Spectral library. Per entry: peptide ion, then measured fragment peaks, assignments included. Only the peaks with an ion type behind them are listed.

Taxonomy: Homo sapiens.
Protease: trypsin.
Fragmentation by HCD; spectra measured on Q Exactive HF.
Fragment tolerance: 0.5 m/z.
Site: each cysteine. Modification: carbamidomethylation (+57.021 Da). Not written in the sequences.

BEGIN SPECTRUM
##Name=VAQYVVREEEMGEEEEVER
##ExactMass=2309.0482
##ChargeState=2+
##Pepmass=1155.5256
#Mass,Abundance,ion
136.1,13,Y immonium
158.1,16,y1-NH3
171.2,26,b2
175.1,100,y1
287.2,15,y2-NH3
299.2,67,b3
403.2,41,y3
434.3,18,a4
445.2,14,b4-NH3
462.2,54,b4
532.3,45,y4
561.3,34,b5
602.5,18,b10^2
661.4,34,y5
954.5,16,b16^2
976.5,22,y8
1006.5,13,y16^2
1074.7,15,b9
1107.6,36,y9
1146.4,18,precursor-H2O^2
1203.7,32,b10
1236.6,38,y10
1306.7,15,a11
1334.7,22,b11
1365.5,28,y11
END SPECTRUM
Estimated probability: 0.99

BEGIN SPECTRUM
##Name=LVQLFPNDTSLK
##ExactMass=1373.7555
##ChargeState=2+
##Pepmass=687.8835
#Mass,Abundance,ion
129.1,24,y1-H2O
147.1,15,y1
185.1,52,a2
213.2,35,b2
242.2,23,y2-H2O
330.2,15,y3-NH3 or y6-H2O^2
341.1,57,b3
347.1,18,y3
431.2,13,y4-NH3
448.2,26,y4
454.3,13,b4
677.4,13,y6
774.4,100,y7
775.3,16,y7 M+1
921.4,42,y8
1034.6,24,y9
1145.6,13,y10-NH3
END SPECTRUM
Estimated probability: 0.99

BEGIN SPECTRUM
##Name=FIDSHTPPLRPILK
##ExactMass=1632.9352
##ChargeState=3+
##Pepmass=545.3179
#Mass,Abundance,ion
120.2,30,F immonium
129.1,20,y1-H2O
130.1,20,y1-NH3
147.1,20,y1
233.2,88,a2
260.1,13,y2
261.1,16,b2
373.3,11,y3
419.0,9,y7^2
467.5,24,y8^2
470.3,9,y4
600.3,13,b5
836.5,25,y7
933.6,100,y8
934.6,63,y8 M+1
1034.7,17,y9
1035.7,13,y9 M+1
END SPECTRUM
Estimated probability: 0.99